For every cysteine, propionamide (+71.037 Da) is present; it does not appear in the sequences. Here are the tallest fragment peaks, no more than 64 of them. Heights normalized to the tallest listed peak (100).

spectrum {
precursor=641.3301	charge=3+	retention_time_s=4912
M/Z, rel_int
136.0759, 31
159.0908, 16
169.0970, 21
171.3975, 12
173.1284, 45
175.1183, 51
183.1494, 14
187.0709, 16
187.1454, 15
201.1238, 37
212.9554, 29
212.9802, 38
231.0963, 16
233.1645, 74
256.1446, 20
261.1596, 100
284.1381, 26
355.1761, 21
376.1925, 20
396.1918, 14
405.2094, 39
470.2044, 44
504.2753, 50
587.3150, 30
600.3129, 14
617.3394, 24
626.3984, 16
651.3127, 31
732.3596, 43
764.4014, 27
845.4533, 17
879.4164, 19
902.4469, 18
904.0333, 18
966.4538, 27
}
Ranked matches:
#1 IFLPWADLSDLM[Oxidation]VTER [0.99]
Modified residues: oxidation on M12
Formula: C88H136N20O26S
Theoretical neutral mass: 1920.9655 Da
Error: +1.5 ppm
Bonds covered: 8 of 15
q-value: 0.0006
Taxon: Bos taurus
Observed mass: 1920.968 Da
Assigned peaks: 175.1183 [y1] | 405.2094 [y3] | 504.2753 [y4] | 651.3127 [y5] | 764.4014 [y6] | 879.4164 [y7] | 966.4538 [y8] | 261.1596 [b2] | 587.3150 [y5-64] | 233.1645 [a2] | 173.1284 [internal LS-28] | 187.0709 [internal AD] | 201.1238 [internal LS] | 231.0963 [internal TE] | 256.1446 [internal PW-28] | 284.1381 [internal PW] | 355.1761 [internal PWA] | 470.2044 [internal PWAD] | 159.0908 [imm W]

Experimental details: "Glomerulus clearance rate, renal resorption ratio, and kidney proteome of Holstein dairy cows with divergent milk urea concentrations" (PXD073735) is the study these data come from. This one is from Bos taurus. The digesting enzyme was trypsin. Acquired on Q Exactive HF.